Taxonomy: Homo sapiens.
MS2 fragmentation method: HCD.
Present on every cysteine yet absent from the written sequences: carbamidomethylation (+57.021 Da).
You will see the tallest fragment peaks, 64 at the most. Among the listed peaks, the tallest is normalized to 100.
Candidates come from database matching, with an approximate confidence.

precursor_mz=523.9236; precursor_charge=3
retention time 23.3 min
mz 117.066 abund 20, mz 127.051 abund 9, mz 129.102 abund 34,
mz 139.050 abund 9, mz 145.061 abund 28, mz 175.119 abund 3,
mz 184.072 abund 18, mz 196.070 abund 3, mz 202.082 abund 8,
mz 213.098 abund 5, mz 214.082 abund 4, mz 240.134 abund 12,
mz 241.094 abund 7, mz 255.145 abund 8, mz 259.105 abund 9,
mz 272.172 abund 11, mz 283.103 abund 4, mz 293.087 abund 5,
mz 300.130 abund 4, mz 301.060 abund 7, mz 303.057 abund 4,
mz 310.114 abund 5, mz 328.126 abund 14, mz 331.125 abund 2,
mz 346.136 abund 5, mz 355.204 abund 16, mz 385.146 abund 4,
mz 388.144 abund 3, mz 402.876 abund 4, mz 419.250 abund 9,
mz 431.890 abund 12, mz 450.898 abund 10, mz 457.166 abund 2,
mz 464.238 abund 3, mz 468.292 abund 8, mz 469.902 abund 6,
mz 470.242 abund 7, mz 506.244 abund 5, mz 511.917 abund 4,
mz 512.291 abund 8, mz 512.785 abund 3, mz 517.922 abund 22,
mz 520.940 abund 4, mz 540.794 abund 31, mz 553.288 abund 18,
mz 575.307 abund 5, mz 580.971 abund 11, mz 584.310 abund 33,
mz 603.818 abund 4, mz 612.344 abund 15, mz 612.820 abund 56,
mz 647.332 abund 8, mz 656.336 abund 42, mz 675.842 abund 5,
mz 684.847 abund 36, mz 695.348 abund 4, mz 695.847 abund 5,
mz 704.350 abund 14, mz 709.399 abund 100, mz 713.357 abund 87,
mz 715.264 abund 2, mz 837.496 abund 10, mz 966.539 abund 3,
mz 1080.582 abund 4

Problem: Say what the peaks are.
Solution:
m/z 175.119: y1 +R
m/z 272.172: y2 +P
m/z 468.292: y4 +PV
m/z 612.344: y6 +SG
m/z 709.399: y7 +P
m/z 355.204: y7²⁺
m/z 837.496: y8 +K
m/z 419.250: y8²⁺
m/z 966.539: y9 +E
m/z 1080.582: y11 +GG
m/z 540.794: y11²⁺
m/z 584.310: y12²⁺ +S
m/z 612.820: y13²⁺ +G
m/z 656.336: y14²⁺ +S
m/z 684.847: y15²⁺ +G
m/z 713.357: y16²⁺ +G
m/z 145.061: b2 +GS
m/z 202.082: b3 +G
m/z 259.105: b4 +G
m/z 346.136: b5 +S
m/z 255.145: y2-NH3
m/z 575.307: y12-H2O²⁺
m/z 603.818: y13-H2O²⁺
m/z 647.332: y14-H2O²⁺
m/z 675.842: y15-H2O²⁺
m/z 704.350: y16-H2O²⁺
m/z 127.051: b2-H2O
m/z 184.072: b3-H2O
m/z 241.094: b4-H2O
m/z 328.126: b5-H2O
m/z 385.146: b6-H2O
m/z 715.264: b10-H2O
m/z 117.066: a2
m/z 517.922: p-H2O³⁺
m/z 331.125: SGGE internal

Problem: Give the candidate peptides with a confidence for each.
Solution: GSGGSGSGGEKPSGPVPR 99%

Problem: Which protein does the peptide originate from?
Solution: Dystrophia myotonica WD repeat-containing protein (DMWD, Q09019), residues 553 to 570.

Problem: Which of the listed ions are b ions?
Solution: b2, b3, b4 and b5.

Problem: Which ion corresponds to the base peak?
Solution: m/z 709.399 represents y7, namely the last 7 residues (PSGPVPR), charge 1+.